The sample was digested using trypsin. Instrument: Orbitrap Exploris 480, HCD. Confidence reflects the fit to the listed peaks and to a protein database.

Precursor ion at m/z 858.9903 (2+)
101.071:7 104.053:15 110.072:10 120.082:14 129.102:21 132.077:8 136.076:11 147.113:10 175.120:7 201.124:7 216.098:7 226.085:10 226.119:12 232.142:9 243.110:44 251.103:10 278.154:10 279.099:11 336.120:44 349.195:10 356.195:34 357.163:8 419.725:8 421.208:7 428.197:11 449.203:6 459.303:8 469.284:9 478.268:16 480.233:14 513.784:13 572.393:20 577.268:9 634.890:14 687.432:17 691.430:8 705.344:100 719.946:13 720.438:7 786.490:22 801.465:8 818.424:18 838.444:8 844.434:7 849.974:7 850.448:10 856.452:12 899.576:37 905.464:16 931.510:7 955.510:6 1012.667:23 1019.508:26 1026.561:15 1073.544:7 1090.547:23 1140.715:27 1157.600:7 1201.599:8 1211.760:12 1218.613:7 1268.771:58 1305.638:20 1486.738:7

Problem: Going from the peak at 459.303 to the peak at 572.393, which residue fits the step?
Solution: Here the gap is 113.090, a match for leucine or isoleucine (L/I) with its residue mass of 113.084.

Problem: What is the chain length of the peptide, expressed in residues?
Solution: 16 amino acid residues.

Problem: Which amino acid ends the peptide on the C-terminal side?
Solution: Lysine, written K.

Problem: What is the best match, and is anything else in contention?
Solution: DYGIGAQILVDLGVRK
Match confidence: 0.99

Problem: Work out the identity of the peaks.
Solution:
- 147.11: y1
- 459.30: y4
- 572.39: y5
- 786.49: y7
- 899.58: y8
- 1012.67: y9
- 1140.72: y10
- 1211.76: y11
- 1268.77: y12
- 634.89: y12 2+
- 691.43: y13 2+
- 719.95: y14 2+
- 801.47: y15 2+
- 279.10: b2
- 336.12: b3
- 449.20: b4
- 577.27: b6
- 129.10: y1-H2O
- 251.10: a2
- 421.21: a4
- 849.97: precursor-H2O 2+
- 101.07: imm(Q)
- 136.08: imm(Y)
Looks chimeric with: NQILTQSAVAMLSQANSLPQMAMK/3 at m/z 859.11, with b2 243.11, y2 278.15, y3 349.20, b3 356.20, y4 480.23, y6 705.34, y7 818.42, b8 856.45, y8 905.46, y9 1019.51, b10 1026.56, y10 1090.55, b11 1157.60, y12 1305.64